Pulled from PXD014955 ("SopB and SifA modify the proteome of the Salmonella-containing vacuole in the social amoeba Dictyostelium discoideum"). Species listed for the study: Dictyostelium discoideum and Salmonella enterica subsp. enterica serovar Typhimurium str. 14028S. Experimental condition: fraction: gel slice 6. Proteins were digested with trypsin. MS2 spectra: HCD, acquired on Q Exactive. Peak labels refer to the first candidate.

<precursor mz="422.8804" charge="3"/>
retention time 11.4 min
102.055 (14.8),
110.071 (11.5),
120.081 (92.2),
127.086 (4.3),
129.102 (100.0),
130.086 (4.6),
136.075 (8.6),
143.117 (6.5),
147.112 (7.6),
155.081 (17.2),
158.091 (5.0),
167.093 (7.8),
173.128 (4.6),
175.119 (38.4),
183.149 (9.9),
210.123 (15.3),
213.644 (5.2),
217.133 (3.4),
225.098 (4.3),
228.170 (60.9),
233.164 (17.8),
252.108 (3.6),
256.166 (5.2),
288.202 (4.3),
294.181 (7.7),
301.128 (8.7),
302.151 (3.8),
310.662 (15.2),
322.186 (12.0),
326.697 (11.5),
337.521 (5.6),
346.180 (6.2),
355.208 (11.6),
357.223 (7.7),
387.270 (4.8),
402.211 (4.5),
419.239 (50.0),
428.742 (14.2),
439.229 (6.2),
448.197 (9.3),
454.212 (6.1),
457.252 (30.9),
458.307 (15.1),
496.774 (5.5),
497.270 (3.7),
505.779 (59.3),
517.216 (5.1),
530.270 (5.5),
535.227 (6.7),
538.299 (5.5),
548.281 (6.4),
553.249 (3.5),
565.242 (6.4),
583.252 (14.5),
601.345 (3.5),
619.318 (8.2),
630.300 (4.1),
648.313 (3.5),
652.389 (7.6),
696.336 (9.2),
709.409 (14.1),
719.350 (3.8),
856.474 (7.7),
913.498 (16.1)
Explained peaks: 120.081 = immonium F; 419.239 = y3; 175.119 = y1; 210.123 = y3 2+; 102.055 = immonium E; 322.186 = y2; 110.071 = immonium H; 448.197 = b3; 136.075 = immonium Y; 619.318 = y5; 535.227 = b4; 548.281 = y4; 530.270 = y4-H2O; 517.216 = b4-H2O; 158.091 = y1-NH3; 402.211 = y3-NH3; 630.300 = b5-H2O; 719.350 = b6; 648.313 = b5
Sequence: FYHSIAEPFR
How sure: secure, 99%
Other possibilities: nothing close
Molecular formula: C61H83N15O15; Intensity explained: 34%; Backbone bonds with an ion: 7 of 9; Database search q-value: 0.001; Protein match: Mitochondrial import inner membrane translocase subunit tim50 (timm50, Q55C70); Protein's organism: Dictyostelium discoideum